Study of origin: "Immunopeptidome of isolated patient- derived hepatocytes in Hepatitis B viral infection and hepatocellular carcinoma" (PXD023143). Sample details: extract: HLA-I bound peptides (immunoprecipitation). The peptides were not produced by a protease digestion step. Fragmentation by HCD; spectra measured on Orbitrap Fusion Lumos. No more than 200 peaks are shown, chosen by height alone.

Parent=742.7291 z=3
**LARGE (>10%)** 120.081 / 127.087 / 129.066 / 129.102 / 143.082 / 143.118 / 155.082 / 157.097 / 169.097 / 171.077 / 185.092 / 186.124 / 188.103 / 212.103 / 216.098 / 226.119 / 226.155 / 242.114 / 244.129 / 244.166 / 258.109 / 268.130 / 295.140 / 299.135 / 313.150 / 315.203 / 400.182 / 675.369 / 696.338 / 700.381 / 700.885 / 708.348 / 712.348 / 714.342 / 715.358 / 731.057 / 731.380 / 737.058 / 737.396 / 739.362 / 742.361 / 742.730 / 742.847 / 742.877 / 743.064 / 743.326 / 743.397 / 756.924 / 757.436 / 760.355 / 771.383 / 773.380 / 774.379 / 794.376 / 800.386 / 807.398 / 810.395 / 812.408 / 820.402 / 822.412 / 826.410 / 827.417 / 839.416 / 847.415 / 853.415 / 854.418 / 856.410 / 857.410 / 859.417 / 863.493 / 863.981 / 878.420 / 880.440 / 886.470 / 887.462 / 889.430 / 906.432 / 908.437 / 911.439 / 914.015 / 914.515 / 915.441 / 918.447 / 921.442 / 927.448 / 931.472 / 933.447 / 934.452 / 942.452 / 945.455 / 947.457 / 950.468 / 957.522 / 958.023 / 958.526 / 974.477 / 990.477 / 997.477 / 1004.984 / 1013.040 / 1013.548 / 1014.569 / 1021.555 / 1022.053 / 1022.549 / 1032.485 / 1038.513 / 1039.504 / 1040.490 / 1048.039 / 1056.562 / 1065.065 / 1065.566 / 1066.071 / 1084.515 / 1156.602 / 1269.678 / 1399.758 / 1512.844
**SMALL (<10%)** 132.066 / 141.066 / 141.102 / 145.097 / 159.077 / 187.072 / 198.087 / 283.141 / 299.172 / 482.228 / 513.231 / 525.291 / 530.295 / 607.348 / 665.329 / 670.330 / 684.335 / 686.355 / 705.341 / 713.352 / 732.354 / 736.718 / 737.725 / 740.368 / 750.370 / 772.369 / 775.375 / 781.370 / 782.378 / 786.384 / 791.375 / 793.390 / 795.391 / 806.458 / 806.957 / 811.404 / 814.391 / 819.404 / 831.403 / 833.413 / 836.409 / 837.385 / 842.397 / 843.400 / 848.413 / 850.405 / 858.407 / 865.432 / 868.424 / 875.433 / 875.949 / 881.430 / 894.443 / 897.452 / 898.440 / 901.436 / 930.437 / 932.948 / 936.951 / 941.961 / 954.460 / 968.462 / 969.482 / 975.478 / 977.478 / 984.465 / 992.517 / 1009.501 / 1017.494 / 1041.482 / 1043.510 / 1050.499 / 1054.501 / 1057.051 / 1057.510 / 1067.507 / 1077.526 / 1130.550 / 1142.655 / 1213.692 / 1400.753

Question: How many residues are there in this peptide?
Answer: The peptide is 21 residues long.

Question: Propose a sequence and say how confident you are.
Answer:
  PSQSTNVLGEAKKLNESQAPK (prob. 99%)

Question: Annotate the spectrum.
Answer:
129.102: y1-H2O
157.097: a2
185.092: b2
226.155: y2-H2O
244.166: y2
258.109: int. GEA
295.140: b3-H2O
313.150: b3
315.203: y3
400.182: b4
530.295: y5
607.348: y11(2+)
696.338: b7-H2O
700.381: y13(2+)
700.885: y13(2+) isotope
714.342: b7
736.718: prec-H2O(3+)
737.058: prec-NH3(3+)
737.396: prec-NH3(3+) isotope
737.725: prec-NH3(3+) 2nd isotope
742.730: prec(3+)
743.064: prec(3+) isotope
743.397: prec(3+) 2nd isotope
756.924: y14(2+)
773.380: y7
774.379: y7 isotope
775.375: y7 2nd isotope
806.458: y15(2+)
806.957: y15(2+) isotope
810.395: b8-NH3
811.404: b8-NH3 isotope
827.417: b8
863.493: y16(2+)
886.470: y8
914.015: y17(2+)
914.515: y17(2+) isotope
957.522: y18(2+)
958.023: y18(2+) isotope
958.526: y18(2+) 2nd isotope
1013.040: y19-NH3(2+)
1013.548: y19-NH3(2+) isotope
1014.569: y9
1021.555: y19(2+)
1022.053: y19(2+) isotope
1022.549: y19(2+) 2nd isotope
1056.562: y20-NH3(2+)
1065.065: y20(2+)
1065.566: y20(2+) isotope
1066.071: y20(2+) 2nd isotope
1067.507: b11-NH3
1084.515: b11
1142.655: y10
1213.692: y11
1399.758: y13
1400.753: y13 isotope
1512.844: y14

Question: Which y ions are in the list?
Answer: y2, y3, y5, y7, y8, y9, y10, y11, y13, y14, y15, y16, y17, y18, y19 and y20.

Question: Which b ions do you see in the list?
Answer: b2, b3, b4, b7, b8 and b11.

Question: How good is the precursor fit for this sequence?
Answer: The m/z should be 742.7290 in theory, so the error is +0.1 ppm.